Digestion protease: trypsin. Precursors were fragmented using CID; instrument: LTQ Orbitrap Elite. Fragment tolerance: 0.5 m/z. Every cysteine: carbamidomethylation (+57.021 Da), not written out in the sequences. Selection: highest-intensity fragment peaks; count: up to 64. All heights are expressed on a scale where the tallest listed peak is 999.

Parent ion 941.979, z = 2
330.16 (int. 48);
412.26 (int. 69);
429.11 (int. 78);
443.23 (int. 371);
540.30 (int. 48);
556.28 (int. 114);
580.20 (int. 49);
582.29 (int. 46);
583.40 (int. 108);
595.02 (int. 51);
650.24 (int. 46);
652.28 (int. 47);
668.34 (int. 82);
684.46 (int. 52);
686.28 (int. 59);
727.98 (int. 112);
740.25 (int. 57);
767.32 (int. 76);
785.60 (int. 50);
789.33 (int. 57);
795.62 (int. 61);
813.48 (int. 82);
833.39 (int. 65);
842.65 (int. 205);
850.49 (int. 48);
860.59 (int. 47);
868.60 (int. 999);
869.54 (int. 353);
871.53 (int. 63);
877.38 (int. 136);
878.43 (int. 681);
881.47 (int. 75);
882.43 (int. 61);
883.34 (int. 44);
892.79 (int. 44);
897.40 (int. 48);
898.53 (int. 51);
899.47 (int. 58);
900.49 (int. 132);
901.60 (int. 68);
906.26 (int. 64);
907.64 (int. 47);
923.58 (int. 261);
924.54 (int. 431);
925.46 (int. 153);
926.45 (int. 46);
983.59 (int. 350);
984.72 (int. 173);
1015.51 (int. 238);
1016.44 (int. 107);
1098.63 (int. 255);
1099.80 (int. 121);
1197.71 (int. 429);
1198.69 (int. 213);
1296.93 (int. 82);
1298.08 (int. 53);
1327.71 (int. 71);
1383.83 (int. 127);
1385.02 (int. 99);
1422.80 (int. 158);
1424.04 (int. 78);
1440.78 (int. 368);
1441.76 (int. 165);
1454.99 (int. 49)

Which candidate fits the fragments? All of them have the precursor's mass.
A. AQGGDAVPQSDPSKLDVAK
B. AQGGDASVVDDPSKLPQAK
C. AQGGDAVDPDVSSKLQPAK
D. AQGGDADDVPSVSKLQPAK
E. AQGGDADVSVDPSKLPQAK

B, sequence AQGGDASVVDDPSKLPQAK. Per candidate, the matched b and y ions number 10 for A, 22 for B, 16 for C, 16 for D and 18 for E.

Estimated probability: 99%
Marked peaks: 868.60 y8, 1197.71 y11, 443.23 y4, 1440.78 b15, 869.54 y8 M+1, 983.59 y9, 1098.63 y10, 1015.51 b11, 1198.69 y11 M+1, 842.65 y17^2, 984.72 y9 M+1, 1441.76 b15 M+1, 1422.80 b15-18, 900.49 b10, 1383.83 y13, 1099.80 y10 M+1, 556.28 y5, 727.98 y14^2, 1016.44 b11 M+1, 1385.02 y13 M+1, 668.34 b8-18, 1296.93 y12, 429.11 b5, 1327.71 b14, 412.26 b5-17, 901.60 b10 M+1, 686.28 b8, 1298.08 y12 M+1, 684.46 y6, 1454.99 y14, 850.49 y8-18